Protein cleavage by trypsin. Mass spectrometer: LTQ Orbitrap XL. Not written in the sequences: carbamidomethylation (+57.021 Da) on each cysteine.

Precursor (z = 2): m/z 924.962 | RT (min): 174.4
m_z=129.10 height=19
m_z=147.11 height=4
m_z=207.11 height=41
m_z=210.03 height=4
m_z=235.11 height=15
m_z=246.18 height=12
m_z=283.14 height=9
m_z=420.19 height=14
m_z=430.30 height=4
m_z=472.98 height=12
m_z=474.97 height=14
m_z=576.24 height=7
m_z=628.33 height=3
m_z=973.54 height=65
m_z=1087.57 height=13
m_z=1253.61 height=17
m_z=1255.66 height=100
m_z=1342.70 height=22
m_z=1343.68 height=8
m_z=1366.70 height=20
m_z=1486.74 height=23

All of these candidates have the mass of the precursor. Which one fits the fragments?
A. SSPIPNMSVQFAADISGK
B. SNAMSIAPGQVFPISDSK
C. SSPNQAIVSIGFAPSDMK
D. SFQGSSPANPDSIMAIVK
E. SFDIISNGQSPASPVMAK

SFQGSSPANPDSIMAIVK, listed as D. b and y ions matched: 2 for A, 1 for B, 1 for C, 11 for D and 2 for E.

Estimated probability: 99%
Identified fragments:
| m/z | ion |
|---|---|
| 129.10 | y1-H2O |
| 147.11 | y1 |
| 207.11 | a2 |
| 235.11 | b2 |
| 246.18 | y2 |
| 283.14 | int. PAN |
| 420.19 | b4 |
| 430.30 | y4 |
| 576.24 | b6-H2O |
| 628.33 | y12^2 |
| 973.54 | y9 |
| 1087.57 | y10 |
| 1255.66 | y12 |
| 1342.70 | y13 |
| 1486.74 | y15 |